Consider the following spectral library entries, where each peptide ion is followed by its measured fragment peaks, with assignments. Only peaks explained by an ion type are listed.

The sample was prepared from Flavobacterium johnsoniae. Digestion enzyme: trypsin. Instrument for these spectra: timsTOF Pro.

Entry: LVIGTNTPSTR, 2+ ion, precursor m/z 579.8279
272.161: 13 "internal-IGT"; 317.144: 14 "internal-TNT"; 371.230: 33 "internal-VIGT"; 383.262: 33 "b4"; 460.255: 211 "y4"; 465.244: 35 "y9-NH3²⁺"; 484.314: 14 "b5"; 514.279: 30 "y10-H2O²⁺";
561.304: 202 "y5"; 657.325: 25 "y6-H2O"; 675.341: 285 "y6"; 758.380: 115 "y7-H2O"; 776.390: 166 "y7"; 815.399: 160 "y8-H2O"; 833.413: 952 "y8"; 928.488: 327 "y9-H2O";
929.479: 53 "y9-NH3"; 946.495: 999 "y9"
Confidence: high

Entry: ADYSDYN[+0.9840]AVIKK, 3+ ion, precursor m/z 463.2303
275.207: 113 "y2"; 350.130: 133 "b3"; 370.280: 67 "y3-H2O"; 388.295: 200 "y3"; 476.257: 123 "y8²⁺"; 534.175: 95 "b5-H2O"; 552.191: 183 "b5"; 558.393: 312 "y5";
673.420: 613 "y6"; 836.485: 228 "y7"; 1020.546: 104 "y9-H2O"; 1038.546: 999 "y9"
Confidence: high